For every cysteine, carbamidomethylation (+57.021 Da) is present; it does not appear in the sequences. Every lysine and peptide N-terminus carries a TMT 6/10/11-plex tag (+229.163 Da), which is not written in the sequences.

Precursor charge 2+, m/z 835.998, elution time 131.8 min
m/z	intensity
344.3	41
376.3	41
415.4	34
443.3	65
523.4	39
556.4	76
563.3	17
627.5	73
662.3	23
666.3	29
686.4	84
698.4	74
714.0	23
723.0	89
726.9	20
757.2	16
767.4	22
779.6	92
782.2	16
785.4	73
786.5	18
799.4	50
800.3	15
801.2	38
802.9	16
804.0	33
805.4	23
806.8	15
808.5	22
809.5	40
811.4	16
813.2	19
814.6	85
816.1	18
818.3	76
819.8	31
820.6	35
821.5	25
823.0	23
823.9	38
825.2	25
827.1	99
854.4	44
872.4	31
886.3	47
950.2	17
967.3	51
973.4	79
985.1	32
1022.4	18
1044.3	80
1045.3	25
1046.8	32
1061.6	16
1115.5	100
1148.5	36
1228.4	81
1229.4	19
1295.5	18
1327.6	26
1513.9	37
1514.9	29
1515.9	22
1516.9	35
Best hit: NVLAASSIYFK, probability 50%; or NVLAASSLYFK, probability 50%
The I/L forms fit the peaks equally well.
Neutral mass: 1669.981 Da
Labelled peaks for the leading candidate: 376.3 is y1, 523.4 is y2, 686.4 is y3, 799.4 is y4, 886.3 is y5, 973.4 is y6, 1044.3 is y7, 1115.5 is y8, 1228.4 is y9, 1327.6 is y10, 344.3 is b1, 443.3 is b2, 556.4 is b3, 627.5 is b4, 698.4 is b5, 785.4 is b6, 872.4 is b7, 1148.5 is b9, 1295.5 is b10, 767.4 is b6-H2O, 415.4 is a2, 827.1 is parent-H2O++, 786.5 is b6 iso1, 800.3 is y4 iso1, 1045.3 is y7 iso1, 1229.4 is y9 iso1

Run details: Sample source (organism): Homo sapiens. Recorded for this sample: run type: fraction series; material: hiPSC-derived pancreatic endocrine cells and adult pancreatic islets (mixed in TMT pool); extract: basic pH reversed-phase peptide fraction. The sample was digested using trypsin. Tandem mass spectra were obtained on Orbitrap Fusion by means of CID fragmentation. Expect fragment mass errors of up to 0.5 m/z.